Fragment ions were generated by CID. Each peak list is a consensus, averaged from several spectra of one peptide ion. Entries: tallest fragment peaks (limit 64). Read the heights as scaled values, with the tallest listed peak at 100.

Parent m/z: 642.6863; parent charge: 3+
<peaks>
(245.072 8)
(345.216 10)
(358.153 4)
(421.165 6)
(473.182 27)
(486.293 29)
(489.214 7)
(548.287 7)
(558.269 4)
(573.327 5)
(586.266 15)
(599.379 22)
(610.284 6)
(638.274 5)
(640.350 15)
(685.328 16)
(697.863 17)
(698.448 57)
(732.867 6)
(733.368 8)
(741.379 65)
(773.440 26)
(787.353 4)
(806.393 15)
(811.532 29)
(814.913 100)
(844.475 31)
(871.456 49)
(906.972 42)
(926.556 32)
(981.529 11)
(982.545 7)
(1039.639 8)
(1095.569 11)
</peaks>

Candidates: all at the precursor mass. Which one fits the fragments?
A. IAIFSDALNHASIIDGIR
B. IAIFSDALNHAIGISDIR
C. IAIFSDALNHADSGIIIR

A, which is IAIFSDALNHASIIDGIR. Ion matches (b and y): 13 for A, 11 for B and 11 for C.

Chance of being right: 99%
Peak assignments: y3 at 345.216, FSDA internal at 421.165, y10(2+) at 548.287, y5 at 573.327, y12(2+) at 640.350, y13(2+) at 697.863, y14-17(2+) at 732.867, y14-17(2+) 13C at 733.368, y14(2+) at 741.379, y7 at 773.440, y15-17(2+) at 806.393, y15(2+) at 814.913, y8 at 844.475, y16(2+) at 871.456, y17(2+) at 906.972, y9 at 981.529, y9 13C at 982.545, y10 at 1095.569